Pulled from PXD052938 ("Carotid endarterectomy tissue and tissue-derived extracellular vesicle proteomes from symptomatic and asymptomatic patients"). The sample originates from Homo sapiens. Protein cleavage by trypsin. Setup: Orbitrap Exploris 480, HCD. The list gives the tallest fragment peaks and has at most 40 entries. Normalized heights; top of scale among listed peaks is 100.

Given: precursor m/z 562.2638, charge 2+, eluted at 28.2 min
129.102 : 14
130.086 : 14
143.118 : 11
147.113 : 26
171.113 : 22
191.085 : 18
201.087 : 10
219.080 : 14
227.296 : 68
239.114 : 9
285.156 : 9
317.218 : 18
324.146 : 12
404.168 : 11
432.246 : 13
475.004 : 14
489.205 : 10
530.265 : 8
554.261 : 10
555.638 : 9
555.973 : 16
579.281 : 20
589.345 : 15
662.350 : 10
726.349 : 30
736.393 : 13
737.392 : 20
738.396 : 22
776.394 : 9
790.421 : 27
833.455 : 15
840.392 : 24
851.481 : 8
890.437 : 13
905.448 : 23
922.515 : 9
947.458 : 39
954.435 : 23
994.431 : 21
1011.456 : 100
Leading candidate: M(+15.99)ADGGSPFLGR
Posterior probability: 90%
Other contenders: none in contention
Modifications: oxidation on M1 | Bond coverage: 3 of 10 | Protein match: Vinexin (SORBS3, O60504) | Taxon: Homo sapiens | Measured neutral mass: 1122.513 Da
Assignments: {"191.085": "a2", "219.080": "b2", "530.265": "prec-CH4SO 2+", "589.345": "y5", "790.421": "y8", "905.448": "y9"}
Probably co-isolated: IGNNFM(+15.99)DGLK (2+), giving y1 147.113, b2 171.113, b3 285.156, y3 317.218, y4 432.246, y5 579.281, y6 726.349, y7 840.392, y8 954.435, y9 1011.456